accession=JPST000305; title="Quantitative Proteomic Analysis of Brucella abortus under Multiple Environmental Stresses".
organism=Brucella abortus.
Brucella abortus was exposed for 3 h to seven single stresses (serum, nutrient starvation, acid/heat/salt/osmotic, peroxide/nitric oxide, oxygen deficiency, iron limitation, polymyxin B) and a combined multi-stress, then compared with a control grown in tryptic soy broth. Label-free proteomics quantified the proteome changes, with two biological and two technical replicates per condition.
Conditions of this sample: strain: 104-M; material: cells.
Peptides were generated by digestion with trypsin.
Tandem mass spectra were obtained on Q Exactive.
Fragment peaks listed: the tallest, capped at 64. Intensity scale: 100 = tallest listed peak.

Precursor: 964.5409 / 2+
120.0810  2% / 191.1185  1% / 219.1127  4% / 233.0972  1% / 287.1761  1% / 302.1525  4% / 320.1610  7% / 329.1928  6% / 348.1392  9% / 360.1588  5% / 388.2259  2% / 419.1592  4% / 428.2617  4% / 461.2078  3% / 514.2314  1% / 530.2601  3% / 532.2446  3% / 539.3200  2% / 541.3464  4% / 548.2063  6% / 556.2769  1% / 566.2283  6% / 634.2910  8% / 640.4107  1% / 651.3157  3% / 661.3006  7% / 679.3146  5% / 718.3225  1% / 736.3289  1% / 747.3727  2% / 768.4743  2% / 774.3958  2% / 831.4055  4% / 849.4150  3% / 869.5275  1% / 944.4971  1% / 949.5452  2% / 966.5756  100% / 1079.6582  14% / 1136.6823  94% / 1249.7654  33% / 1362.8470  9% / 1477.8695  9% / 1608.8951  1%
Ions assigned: {"y(9)": 966.5756, "y(11)": 1136.6823, "y(12)": 1249.7654, "y(10)": 1079.6582, "y(13)": 1362.8470, "y(14)": 1477.8695, "b(6)-H2O": 661.3006, "b(3)": 320.1610, "y(3)": 329.1928, "b(5)": 566.2283, "b(6)": 679.3146, "MDL internal": 360.1588, "b(3)-H2O": 302.1525, "y(5)": 541.3464, "b(8)-H2O": 831.4055, "y(4)": 428.2617, "b(2)": 219.1127, "ATMD internal": 419.1592, "TMDL internal": 461.2078, "b(8)": 849.4150, "a(6)": 651.3157, "Imm-F": 120.0810, "PTQVI internal": 539.3200, "y(9)-NH3": 949.5452, "y(7)": 768.4743, "b(9)-H2O": 944.4971, "a(2)": 191.1185, "y(8)": 869.5275, "y(6)": 640.4107, "TM internal": 233.0972}
Likeliest peptide: FATMDLIGLPTQVIVGPR, probability 99%
Modified residues: none
Chemical formula: C88H146N22O24S
Calculated monoisotopic mass: 1927.0601 Da
Error: +3.7 ppm
Explained intensity: 89%
Bonds covered: 14 of 17
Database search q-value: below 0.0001
Taxon: Brucella abortus
Measured neutral mass: 1927.067 Da
Stretches of unproven order: F1-A2, G16-R18